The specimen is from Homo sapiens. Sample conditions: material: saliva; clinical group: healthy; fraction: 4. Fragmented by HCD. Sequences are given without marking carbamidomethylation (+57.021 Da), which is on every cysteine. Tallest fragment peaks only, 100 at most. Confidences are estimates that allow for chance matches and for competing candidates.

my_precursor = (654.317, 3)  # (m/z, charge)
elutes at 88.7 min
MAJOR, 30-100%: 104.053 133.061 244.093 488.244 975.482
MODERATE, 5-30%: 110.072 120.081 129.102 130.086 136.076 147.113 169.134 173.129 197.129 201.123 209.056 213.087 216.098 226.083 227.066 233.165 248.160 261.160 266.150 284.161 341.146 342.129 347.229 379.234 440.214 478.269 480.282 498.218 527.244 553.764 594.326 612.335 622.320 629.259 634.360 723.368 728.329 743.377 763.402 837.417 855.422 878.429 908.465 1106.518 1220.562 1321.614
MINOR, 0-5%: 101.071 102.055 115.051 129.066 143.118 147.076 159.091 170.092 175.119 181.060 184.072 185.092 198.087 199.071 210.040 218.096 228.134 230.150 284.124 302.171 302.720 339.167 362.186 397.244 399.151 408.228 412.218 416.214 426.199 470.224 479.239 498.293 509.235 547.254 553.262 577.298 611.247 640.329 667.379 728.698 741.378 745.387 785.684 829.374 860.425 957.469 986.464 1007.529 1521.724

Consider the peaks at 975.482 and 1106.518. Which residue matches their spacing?
Gap 131.036: methionine (M), residue mass 131.040.

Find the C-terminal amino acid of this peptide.
K, that is, lysine.

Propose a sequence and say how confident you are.
DQPVSLTNMPDEGVMVTK - near certain

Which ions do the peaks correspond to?
imm(Q)	101.071
imm(E)	102.055
imm(M)	104.053
y1-H2O	129.102
y1-NH3	130.086
y1	147.113
int(PV-CO)	169.134
int(SL-CO)	173.129
int(PD-CO)	185.092
int(PV)	197.129
int(SL)	201.123
int(PD)	213.087
a2	216.098
b2-H2O	226.083
b2-NH3	227.066
y2-H2O	230.150
b2	244.093
y2	248.160
int(PVS-H2O)	266.150
int(PVS)	284.161
int(SLT)	302.171
b3	341.146
int(PDE)	342.129
y3	347.229
int(PVSL)	397.244
int(PDEG)	399.151
a4	412.218
int(SLTN)	416.214
b4	440.214
y4	478.269
y9-H2O++	479.239
y9++	488.244
int(PDEGV)	498.218
int(PVSLT)	498.293
b5-H2O	509.235
b5	527.244
y10++	553.764
a6	612.335
b6-H2O	622.320
int(PDEGVM)	629.259
y6	634.360
b6	640.329
b7-H2O	723.368
b7	741.378
y7-H2O	745.387
y7	763.402
b8-H2O	837.417
b8	855.422
y8-H2O	860.425
y8	878.429
y9-H2O	957.469
y9	975.482
b9	986.464
y10	1106.518
y11	1220.562
y12	1321.614
y14	1521.724

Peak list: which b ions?
b2, b3, b4, b5, b6, b7, b8 and b9.

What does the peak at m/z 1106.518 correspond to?
The peak at m/z 1106.518 belongs to y10, i.e. the last 10 residues (MPDEGVMVTK), charge 1+.

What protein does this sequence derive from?
Interleukin-1 receptor antagonist protein (IL1RN, P18510), residues 153 to 170.